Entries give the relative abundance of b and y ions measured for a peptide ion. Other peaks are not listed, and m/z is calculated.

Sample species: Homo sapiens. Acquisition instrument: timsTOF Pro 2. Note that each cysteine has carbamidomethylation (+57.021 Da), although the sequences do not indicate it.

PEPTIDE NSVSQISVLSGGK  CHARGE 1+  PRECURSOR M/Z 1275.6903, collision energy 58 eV
348.188 162 (y4+) / 461.272 999 (y5+) / 516.241 324 (b5+) / 560.340 169 (y6+) / 629.325 331 (b6+) / 647.372 556 (y7+) / 716.357 84 (b7+) / 760.456 77 (y8+) / 815.426 401 (b8+) / 928.510 169 (b9+)
975.547 352 (y10+) / 1015.542 77 (b10+) / 1129.585 331 (b12+)

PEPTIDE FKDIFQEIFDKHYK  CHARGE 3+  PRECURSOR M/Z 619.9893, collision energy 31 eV
276.171 133 (b2+) / 310.176 153 (y2+) / 391.198 393 (b3+) / 419.216 153 (y6++) / 447.235 393 (y3+) / 504.282 180 (b4+) / 575.330 80 (y4+) / 604.309 566 (y9++) / 651.350 340 (b5+) / 677.843 166 (y10++)
690.357 446 (y5+) / 706.366 273 (b11++) / 734.385 313 (y11++) / 779.409 133 (b6+) / 791.899 166 (y12++) / 837.425 166 (y6+) / 855.946 999 (y13++) / 908.451 153 (b7+) / 950.509 266 (y7+) / 1021.535 393 (b8+)
1079.552 280 (y8+) / 1207.611 67 (y9+) / 1354.679 67 (y10+)

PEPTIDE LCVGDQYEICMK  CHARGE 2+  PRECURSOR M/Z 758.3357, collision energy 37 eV
274.122 477 (b2+) / 278.153 760 (y2+) / 373.190 568 (b3+) / 430.212 125 (b4+) / 438.184 840 (y3+) / 551.268 999 (y4+) / 673.297 534 (b6+) / 680.311 919 (y5+) / 843.374 261 (y6+) / 965.403 284 (b8+)
971.432 636 (y7+) / 1086.459 568 (y8+) / 1143.481 443 (y9+) / 1242.549 863 (y10+)

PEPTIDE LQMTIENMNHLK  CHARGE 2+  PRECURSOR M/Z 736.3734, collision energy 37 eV
242.150 737 (b2+) / 373.190 300 (b3+) / 397.256 624 (y3+) / 474.238 999 (b4+) / 511.299 712 (y4+) / 642.339 312 (y5+) / 756.382 575 (y6+) / 885.425 475 (y7+) / 998.509 662 (y8+) / 1075.491 537 (b9+)
1099.556 275 (y9+) / 1230.597 575 (y10+) / 1325.634 712 (b11+)

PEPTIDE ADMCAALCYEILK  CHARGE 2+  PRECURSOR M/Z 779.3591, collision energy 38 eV
318.112 505 (b3+) / 373.281 279 (y3+) / 478.142 258 (b4+) / 502.324 387 (y4+) / 549.180 601 (b5+) / 620.217 247 (b6+) / 665.387 226 (y5+) / 825.417 999 (y6+) / 938.502 730 (y7+) / 1009.539 902 (y8+)
1080.576 548 (y9+) / 1185.437 118 (b10+) / 1240.606 301 (y10+) / 1298.521 247 (b11+) / 1371.647 269 (y11+)

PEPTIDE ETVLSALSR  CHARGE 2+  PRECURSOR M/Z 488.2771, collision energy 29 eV
231.098 84 (b2+) / 330.166 24 (b3+) / 375.235 63 (y3+) / 443.250 58 (b4+) / 446.272 217 (y4+) / 533.304 999 (y5+) / 646.388 392 (y6+) / 745.457 344 (y7+) / 801.435 82 (b8+) / 846.504 113 (y8+)

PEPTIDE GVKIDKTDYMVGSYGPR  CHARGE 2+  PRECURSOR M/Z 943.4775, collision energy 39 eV
329.193 119 (y3+) / 398.276 333 (b4+) / 492.257 119 (y4+) / 513.303 892 (b5+) / 636.310 725 (y6+) / 641.398 999 (b6+) / 735.378 844 (y7+) / 857.473 357 (b8+) / 866.419 606 (y8+) / 1029.482 476 (y9+)
1144.509 285 (y10+) / 1245.557 262 (y11+) / 1307.666 119 (b12+) / 1373.652 166 (y12+) / 1394.698 559 (b13+) / 1488.679 143 (y13+) / 1601.763 630 (y14+)

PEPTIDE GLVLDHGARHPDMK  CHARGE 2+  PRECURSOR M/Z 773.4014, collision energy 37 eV
270.181 353 (b3+) / 383.265 564 (b4+) / 490.233 823 (y4+) / 627.292 564 (y5+) / 635.351 435 (b6+) / 692.373 353 (b7+) / 763.410 388 (b8+) / 783.393 129 (y6+) / 911.452 435 (y8+) / 919.511 470 (b9+)
1048.510 999 (y9+) / 1056.570 141 (b10+) / 1163.537 141 (y10+) / 1268.649 505 (b12+) / 1276.621 247 (y11+) / 1399.690 118 (b13+)